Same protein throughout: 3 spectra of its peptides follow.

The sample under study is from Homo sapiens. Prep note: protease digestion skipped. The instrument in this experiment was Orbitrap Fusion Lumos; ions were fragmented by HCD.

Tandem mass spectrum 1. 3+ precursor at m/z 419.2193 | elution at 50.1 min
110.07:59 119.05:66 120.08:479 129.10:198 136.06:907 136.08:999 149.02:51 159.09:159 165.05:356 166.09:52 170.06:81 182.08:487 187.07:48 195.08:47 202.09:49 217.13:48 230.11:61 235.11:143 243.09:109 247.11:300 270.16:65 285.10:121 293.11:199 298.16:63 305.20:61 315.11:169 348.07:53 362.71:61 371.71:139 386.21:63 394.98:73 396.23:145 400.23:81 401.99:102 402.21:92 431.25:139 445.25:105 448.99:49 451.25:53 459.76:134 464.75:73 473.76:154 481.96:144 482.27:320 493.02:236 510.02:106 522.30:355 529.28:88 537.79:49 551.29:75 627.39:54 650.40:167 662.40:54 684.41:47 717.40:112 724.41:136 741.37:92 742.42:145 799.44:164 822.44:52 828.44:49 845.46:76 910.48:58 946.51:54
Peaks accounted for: 120.08 imm F | 136.08 imm Y | 182.08 y1 | 230.11 b2 | 293.11 y2-NH3 | 305.20 b5-H2O++ | 362.71 b6-H2O++ | 371.71 b6++ | 386.21 b3 | 445.25 b7++ | 464.75 b8-H2O++ | 473.76 b8++ | 529.28 b9-NH3++ | 537.79 b9++ | 627.39 b5 | 724.41 b6-H2O | 742.42 b6 | 946.51 b8
Possible sequences:
#1 TQRKLDFGQY	0.99

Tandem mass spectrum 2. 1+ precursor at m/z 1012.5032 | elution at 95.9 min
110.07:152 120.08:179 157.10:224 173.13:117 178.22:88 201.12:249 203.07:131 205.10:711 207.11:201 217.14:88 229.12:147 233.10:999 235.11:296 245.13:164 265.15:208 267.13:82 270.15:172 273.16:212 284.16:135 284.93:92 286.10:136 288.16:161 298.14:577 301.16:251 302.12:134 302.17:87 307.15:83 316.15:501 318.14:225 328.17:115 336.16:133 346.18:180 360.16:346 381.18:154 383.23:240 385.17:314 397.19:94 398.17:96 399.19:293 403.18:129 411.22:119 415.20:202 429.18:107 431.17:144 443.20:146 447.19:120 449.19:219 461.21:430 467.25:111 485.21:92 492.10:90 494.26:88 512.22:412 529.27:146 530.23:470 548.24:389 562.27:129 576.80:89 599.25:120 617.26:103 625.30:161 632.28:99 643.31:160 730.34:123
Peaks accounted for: 120.08 imm F | 205.10 a2 | 233.10 b2 | 265.15 y2 | 270.15 int. SLS-H2O | 288.16 int. SLS | 298.14 int. LDS-H2O | 316.15 int. LDS | 346.18 b3 | 360.16 int. MLD | 403.18 int. DSLS | 443.20 b4-H2O | 447.19 int. MLDS | 461.21 b4 | 530.23 b5-H2O | 548.24 b5 | 643.31 b6-H2O | 730.34 b7-H2O
Possible sequences:
#1 TMLDSLSFV	0.98

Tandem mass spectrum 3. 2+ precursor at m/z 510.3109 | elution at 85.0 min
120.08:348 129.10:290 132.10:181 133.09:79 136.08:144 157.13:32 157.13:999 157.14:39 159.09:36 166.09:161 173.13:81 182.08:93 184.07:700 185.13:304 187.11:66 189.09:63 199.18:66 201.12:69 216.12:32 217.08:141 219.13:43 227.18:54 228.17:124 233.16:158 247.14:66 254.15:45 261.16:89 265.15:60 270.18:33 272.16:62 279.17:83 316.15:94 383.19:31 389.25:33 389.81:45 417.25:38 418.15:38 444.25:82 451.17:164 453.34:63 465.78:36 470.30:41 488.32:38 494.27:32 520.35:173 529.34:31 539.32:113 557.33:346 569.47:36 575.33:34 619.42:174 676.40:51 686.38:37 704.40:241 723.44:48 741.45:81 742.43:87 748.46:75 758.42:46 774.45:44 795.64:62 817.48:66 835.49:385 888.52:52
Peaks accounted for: 120.08 imm F | 132.10 y1 | 157.13 a2 | 173.13 int. LS-CO | 185.13 b2 | 189.09 int. SE-CO | 201.12 int. LS | 217.08 int. SE | 228.17 int. VK | 254.15 b3-H2O | 261.16 y2-H2O | 272.16 b3 | 279.17 y2 | 316.15 int. SEV | 383.19 b4-H2O | 389.25 int. KLF | 444.25 int. SEVK | 465.78 y8-H2O++ | 470.30 int. EVKL | 488.32 int. VKLF | 520.35 y4 | 619.42 y5 | 723.44 b7-H2O | 741.45 b7 | 748.46 y6 | 817.48 y7-H2O | 835.49 y7 | 888.52 b8
Possible sequences:
#1 ALSEVKLFI	0.95

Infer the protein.
7-alpha-hydroxycholest-4-en-3-one 12-alpha-hydroxylase (CYP8B1, Q9UNU6).

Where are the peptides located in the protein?
TQRKLDFGQY (93-102), TMLDSLSFV (142-150), ALSEVKLFI (446-454).

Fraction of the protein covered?
Covered: 28 of 501 residues = 6%.